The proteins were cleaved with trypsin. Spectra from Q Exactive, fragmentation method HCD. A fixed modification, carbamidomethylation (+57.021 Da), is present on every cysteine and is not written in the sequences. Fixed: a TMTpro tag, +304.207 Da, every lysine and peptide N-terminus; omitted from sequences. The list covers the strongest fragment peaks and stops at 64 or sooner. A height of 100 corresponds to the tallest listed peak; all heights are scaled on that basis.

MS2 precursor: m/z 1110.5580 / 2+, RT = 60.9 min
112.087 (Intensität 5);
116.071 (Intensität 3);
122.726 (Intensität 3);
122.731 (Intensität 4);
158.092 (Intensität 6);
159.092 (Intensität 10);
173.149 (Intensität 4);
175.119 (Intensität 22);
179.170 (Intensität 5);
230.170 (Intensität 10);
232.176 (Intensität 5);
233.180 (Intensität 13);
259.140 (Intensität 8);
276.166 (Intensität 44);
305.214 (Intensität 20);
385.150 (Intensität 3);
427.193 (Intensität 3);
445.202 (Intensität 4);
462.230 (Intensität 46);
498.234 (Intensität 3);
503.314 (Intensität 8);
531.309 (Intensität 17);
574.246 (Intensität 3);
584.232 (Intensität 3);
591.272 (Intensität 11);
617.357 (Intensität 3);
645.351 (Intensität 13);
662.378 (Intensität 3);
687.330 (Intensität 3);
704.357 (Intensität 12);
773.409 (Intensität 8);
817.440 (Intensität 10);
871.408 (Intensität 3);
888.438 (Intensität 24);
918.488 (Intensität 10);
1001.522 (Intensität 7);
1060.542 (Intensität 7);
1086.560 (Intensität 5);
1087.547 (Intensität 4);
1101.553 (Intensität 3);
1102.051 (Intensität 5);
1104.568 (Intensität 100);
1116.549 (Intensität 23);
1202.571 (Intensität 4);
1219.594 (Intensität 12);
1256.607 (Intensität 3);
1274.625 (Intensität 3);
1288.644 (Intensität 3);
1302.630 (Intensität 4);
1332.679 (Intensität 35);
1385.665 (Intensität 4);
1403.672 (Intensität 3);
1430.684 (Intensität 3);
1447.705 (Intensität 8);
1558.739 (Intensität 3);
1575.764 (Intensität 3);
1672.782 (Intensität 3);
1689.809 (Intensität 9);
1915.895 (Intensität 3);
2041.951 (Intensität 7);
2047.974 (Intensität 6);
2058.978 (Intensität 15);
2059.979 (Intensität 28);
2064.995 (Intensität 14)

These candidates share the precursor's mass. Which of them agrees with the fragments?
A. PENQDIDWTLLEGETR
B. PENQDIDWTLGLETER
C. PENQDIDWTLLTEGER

PENQDIDWTLLEGETR, candidate A. For the b and y ions, the match counts are 21 for A, 18 for B and 19 for C.

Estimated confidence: 99%
Annotated peaks:
175.119  y1
276.166  y2
462.230  y4
591.272  y5
704.357  y6
817.440  y7
918.488  y8
1104.568  y9
1219.594  y10
1332.679  y11
1447.705  y12
1575.764  y13
1689.809  y14
531.309  b2
645.351  b3
773.409  b4
888.438  b5
1001.522  b6
1116.549  b7
1302.630  b8
1403.672  b9
158.092  y1-NH3
259.140  y2-NH3
445.202  y4-NH3
574.246  y5-NH3
687.330  y6-NH3
1086.560  y9-H2O
1087.547  y9-NH3
1202.571  y10-NH3
1430.684  y12-NH3
1558.739  y13-NH3
1672.782  y14-NH3
871.408  b5-NH3
1385.665  b9-H2O
503.314  a2
617.357  a3
1274.625  a8
1101.553  parent-H2O^2
1102.051  parent-NH3^2
112.087  R-NH3 immonium
159.092  W immonium
305.214  tag ion